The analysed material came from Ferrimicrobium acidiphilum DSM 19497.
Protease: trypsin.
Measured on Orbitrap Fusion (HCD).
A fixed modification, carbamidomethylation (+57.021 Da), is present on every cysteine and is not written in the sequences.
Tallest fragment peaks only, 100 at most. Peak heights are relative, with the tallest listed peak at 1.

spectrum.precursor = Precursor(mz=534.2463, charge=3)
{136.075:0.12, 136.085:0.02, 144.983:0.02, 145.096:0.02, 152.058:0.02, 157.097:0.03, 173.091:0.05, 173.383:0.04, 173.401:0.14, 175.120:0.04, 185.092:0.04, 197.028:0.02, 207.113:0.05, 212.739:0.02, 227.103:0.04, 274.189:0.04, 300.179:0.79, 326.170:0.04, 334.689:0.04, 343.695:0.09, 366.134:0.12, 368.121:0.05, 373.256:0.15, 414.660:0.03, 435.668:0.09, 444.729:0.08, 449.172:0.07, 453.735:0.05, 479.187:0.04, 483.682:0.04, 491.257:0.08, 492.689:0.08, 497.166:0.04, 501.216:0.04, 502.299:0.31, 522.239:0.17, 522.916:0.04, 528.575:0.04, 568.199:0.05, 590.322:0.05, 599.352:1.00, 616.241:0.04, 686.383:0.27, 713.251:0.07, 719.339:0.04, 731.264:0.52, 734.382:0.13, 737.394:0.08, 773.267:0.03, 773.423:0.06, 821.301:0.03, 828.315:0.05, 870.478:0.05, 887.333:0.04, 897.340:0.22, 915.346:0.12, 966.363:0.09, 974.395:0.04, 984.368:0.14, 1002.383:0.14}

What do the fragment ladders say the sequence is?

In neutral form, the 3+ precursor at m/z 534.2463 has a mass of 1599.717 Da.

y ions, from the C-terminus, starting at water plus a proton (19.018):
y1 175.120: +156.102 = R
y2 274.189: +99.069 = V
y3 373.256: +99.067 = V
y4 502.299: +129.043 = E
y5 599.352: +97.053 = P
y6 686.383: +87.031 = S
y7 773.423: +87.040 = S
y8 870.478: +97.055 = P
MH+ exceeds the last y ion by 730.25, corresponding to a gap, not read here

b series, read from the N-terminus, beginning at a proton (1.007):
b? 501.216: +500.209 = a gap, not read here
b? 616.241: +115.025 = D
b? 731.264: +115.023 = D
b? 828.315: +97.051 = P
b? 915.346: +87.031 = S
b? 1002.383: +87.037 = S

What the steps support is [500.209]DDPSSPEVVR; they leave the rest open.

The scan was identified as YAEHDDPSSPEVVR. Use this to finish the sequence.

500.209 = YAEH (calculated 500.202)
The whole peptide comes to 1599.717 Da, against 1599.717 measured.

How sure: 0.99
Identified fragments: 136.08 = imm(Y) | 157.10 = internal PS-CO | 175.12 = y1+ | 185.09 = internal PS | 207.11 = a2+ | 227.10 = internal PE | 274.19 = y2+ | 300.18 = y5++ | 326.17 = internal PEV | 334.69 = y6-H2O++ | 343.70 = y6++ | 366.13 = b6++ | 368.12 = internal HDD | 373.26 = y3+ | 414.66 = b7++ | 449.17 = b8-H2O++ | 492.69 = b9-H2O++ | 497.17 = internal EHDD | 501.22 = b4+ | 502.30 = y4+ | 528.58 = prec-NH3+++ | 599.35 = y5+ | 616.24 = b5+ | 686.38 = y6+ | 713.25 = b6-H2O+ | 719.34 = y13++ | 731.26 = b6+ | 773.42 = y7+ | 828.32 = b7+ | 870.48 = y8+ | 897.34 = b8-H2O+ | 915.35 = b8+ | 984.37 = b9-H2O+ | 1002.38 = b9+